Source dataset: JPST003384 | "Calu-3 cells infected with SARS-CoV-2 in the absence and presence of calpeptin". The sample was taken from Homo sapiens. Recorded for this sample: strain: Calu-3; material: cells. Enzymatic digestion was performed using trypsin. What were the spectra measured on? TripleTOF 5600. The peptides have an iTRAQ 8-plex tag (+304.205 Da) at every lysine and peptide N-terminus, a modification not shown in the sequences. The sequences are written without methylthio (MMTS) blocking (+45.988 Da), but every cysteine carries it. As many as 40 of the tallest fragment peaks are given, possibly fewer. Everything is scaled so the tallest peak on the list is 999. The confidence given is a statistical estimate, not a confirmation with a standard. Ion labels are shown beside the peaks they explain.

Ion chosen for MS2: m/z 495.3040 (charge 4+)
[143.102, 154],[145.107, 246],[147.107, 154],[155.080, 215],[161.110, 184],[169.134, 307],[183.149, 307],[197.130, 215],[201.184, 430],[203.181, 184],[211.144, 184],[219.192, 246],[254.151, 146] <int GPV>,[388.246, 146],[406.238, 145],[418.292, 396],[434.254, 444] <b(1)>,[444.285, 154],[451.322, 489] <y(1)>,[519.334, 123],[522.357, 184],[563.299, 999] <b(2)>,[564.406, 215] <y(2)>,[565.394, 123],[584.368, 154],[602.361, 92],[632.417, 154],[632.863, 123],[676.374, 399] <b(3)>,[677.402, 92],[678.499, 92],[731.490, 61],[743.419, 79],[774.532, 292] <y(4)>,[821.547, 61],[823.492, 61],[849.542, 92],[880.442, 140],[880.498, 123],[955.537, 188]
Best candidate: EEIFGPVQPILK (98%)
Mods: only the fixed ones; Elemental formula: C79[13C]14H152N20[15N]2O24; Explained intensity: 35%; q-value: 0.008; From protein: Retinaldehyde dehydrogenase 3 (ALDH1A3, P47895); Organism: Homo sapiens; Neutral mass: 1977.187 Da; Residues whose order the peaks leave open: F4-Q8, P9-I10